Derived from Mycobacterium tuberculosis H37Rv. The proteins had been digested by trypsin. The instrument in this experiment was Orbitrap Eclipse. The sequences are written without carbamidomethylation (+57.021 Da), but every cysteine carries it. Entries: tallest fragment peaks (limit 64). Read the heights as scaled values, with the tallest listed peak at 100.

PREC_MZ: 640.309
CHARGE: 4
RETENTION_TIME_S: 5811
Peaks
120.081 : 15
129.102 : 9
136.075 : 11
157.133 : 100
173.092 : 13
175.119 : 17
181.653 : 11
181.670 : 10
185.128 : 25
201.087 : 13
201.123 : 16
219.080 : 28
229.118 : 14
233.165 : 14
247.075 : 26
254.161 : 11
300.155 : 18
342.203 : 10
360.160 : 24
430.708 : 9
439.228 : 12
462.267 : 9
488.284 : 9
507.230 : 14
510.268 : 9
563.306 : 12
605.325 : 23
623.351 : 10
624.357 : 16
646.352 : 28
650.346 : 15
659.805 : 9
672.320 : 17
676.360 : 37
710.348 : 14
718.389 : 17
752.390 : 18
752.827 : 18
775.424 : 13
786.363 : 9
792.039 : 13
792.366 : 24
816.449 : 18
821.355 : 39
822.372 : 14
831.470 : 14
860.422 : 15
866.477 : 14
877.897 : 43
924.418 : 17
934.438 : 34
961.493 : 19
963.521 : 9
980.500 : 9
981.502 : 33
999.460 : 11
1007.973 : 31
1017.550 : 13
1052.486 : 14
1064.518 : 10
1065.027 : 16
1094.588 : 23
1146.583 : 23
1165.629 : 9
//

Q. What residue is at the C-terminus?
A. Arginine, symbol R.

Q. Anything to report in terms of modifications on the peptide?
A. Negative.

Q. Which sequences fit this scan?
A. ALDMLFILHADHEQNCSTSTVR
How sure: near certain

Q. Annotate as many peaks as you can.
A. 175.119 y1, 462.267 y4, 650.346 y6, 924.418 y8, 1052.486 y9, 752.827 y13++, 821.355 y14++, 877.897 y15++, 934.438 y16++, 1007.973 y17++, 672.320 y17+++, 1064.518 y18++, 792.039 y20+++, 185.128 b2, 300.155 b3, 792.366 y7-H2O, 999.460 y17-NH3++, 157.133 a2, 201.123 int(TV), 219.080 int(DM-CO), 229.118 int(LD), 247.075 int(DM), 360.160 int(LDM), 507.230 int(DMLF), 120.081 immonium F, 1065.027 y18++ iso1
Probably co-isolated: FREITALEGEVATLSER [z=3] - 605.325 y5, 676.360 y6, 718.389 b6, 831.470 b7, 961.493 y9, 1146.583 b10